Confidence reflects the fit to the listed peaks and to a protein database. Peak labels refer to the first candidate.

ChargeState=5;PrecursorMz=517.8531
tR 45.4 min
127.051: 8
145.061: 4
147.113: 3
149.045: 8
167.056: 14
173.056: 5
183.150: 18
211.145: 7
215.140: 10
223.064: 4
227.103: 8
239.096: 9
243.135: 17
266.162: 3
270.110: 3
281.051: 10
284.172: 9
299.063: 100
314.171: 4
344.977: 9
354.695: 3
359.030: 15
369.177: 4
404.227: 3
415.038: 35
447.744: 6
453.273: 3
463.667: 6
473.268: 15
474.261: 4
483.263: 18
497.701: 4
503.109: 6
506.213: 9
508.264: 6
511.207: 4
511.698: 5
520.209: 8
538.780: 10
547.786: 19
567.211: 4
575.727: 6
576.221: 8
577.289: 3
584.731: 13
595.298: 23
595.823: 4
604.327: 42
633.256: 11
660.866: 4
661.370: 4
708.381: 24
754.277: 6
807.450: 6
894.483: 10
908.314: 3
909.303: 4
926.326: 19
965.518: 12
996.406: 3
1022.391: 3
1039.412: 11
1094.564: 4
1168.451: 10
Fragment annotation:
y1 +K 147.113
y2 +H 284.172
y4 +SH 508.264
y5 +S 595.298
y6 +L 708.381
y6^2 354.695
y7 +V 807.450
y7^2 404.227
y8 +S 894.483
y8^2 447.744
y9 +A 965.518
y9^2 483.263
y10 +E 1094.564
y10^2 547.786
y11^2 +L 604.327
y12^2 +I 660.866
y13^3 +P 473.268
b2 +GD 173.056
b7 754.277
b9 +GD 926.326
b9^2 463.667
b10 +L 1039.412
b10^2 520.209
b11 +E 1168.451
b11^2 584.731
b12^2 +P 633.256
y2-H2O 266.162
y5-H2O 577.289
y9-H2O^2 474.261
y10-H2O^2 538.780
b9-H2O 908.314
b9-NH3 909.303
b10-NH3 1022.391
b10-H2O^2 511.207
b10-NH3^2 511.698
b11-H2O^2 575.727
b11-NH3^2 576.221
a2 145.061
int PI-CO 183.150
int PI 211.145
int LE-CO 215.140
int EP 227.103
int LE 243.135
int LEA 314.171
int LEPI 453.273
y12^2+i 661.370
Match: GDNDSHQGDLEPILEASVLSSHHK
Estimated confidence: firm, 99%
Precursor mass error: +5.3 ppm
Bonds covered: 16 of 23
Taxon: Homo sapiens
Precursor neutral mass: 2584.229 Da
Residues the ladder does not order: G1-D2, N3-Q7, G8-D9, S21-H22

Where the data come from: The sample was obtained from Homo sapiens. Digestion: trypsin. Method used for fragmentation: HCD.